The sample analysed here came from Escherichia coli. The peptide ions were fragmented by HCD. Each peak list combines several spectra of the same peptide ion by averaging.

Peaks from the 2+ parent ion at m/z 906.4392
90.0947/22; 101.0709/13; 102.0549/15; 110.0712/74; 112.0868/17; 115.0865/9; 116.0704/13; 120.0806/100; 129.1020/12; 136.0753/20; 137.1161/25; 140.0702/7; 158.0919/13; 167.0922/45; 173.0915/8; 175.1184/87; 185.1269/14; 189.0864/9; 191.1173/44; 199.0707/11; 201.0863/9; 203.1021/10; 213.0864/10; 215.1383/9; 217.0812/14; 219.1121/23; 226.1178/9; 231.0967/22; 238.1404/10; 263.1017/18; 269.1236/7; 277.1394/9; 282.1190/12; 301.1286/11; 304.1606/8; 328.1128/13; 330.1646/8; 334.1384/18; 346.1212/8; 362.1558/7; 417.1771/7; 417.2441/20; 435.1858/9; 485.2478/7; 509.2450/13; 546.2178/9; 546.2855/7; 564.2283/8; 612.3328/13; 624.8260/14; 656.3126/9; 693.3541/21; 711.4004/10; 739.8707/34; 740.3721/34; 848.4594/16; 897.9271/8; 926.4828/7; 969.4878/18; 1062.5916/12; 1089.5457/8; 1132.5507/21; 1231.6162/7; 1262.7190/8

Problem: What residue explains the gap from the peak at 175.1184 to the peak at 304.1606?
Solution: The interval measures 129.0422 and matches glutamate (E), residue mass 129.0426.

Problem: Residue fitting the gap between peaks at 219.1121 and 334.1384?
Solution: The residue mass of aspartate (D) is 115.0269, which matches the gap of 115.0263.

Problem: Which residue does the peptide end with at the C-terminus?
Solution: Arginine [R].

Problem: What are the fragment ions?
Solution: 102.0549: imm E, 110.0712: imm H, 112.0868: imm R-NH3, 120.0806: imm F, 136.0753: imm Y, 158.0919: y1-NH3, 175.1184: y1, 189.0864: int(DT-CO), 191.1173: a2, 199.0707: int(DT-H2O), 203.1021: int(TE-CO), 213.0864: int(TE-H2O), 217.0812: int(DT), 219.1121: b2, 231.0967: int(TE), 263.1017: int(FD), 301.1286: int(YH), 304.1606: y2, 328.1128: int(DTE-H2O), 330.1646: int(TEV), 334.1384: b3, 346.1212: int(DTE), 417.1771: b4-H2O, 417.2441: y3, 435.1858: b4, 485.2478: y7-NH3²⁺, 546.2178: b5-H2O, 546.2855: y4, 564.2283: b5, 624.8260: y9²⁺, 693.3541: y5, 739.8707: y11²⁺, 740.3721: y11²⁺ 13C, 897.9271: precursor-NH3²⁺, 969.4878: y7-NH3, 1132.5507: y8-NH3, 1231.6162: y9-NH3

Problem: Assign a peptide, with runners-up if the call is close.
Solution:
1. AFDTEVYHRFEIER, probability 0.99